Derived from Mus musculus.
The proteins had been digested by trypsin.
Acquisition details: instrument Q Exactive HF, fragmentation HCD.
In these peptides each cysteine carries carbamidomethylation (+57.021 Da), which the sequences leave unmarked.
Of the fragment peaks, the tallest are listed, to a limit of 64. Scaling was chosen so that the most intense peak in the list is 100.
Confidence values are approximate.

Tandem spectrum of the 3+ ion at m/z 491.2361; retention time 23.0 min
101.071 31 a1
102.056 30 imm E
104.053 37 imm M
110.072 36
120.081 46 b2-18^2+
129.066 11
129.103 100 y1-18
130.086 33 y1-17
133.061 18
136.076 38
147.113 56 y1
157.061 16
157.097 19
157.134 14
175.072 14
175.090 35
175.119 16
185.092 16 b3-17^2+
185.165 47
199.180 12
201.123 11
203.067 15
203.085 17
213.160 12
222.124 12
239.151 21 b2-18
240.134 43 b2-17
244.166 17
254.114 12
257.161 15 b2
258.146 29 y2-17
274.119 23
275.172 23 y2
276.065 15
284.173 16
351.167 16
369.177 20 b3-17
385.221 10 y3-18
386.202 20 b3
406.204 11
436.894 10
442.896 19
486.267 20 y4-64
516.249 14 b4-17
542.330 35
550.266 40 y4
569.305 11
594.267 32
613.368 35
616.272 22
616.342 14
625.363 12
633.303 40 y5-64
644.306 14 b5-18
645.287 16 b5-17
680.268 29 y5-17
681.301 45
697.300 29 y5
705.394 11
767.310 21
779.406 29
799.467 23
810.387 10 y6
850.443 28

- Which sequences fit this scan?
  QKEFELM[Oxidation]M[Oxidation]QQK
Probability correct: 0.99

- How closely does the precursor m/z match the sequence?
  Theoretical m/z = 491.2355, thus error = +1.2 ppm.

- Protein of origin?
  Guanylate-binding protein 2 (Gbp2, Q9Z0E6), residues 508 to 518.

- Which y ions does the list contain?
  y1, y2, y4, y5 and y6.

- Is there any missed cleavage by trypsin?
  n = 1; after K2.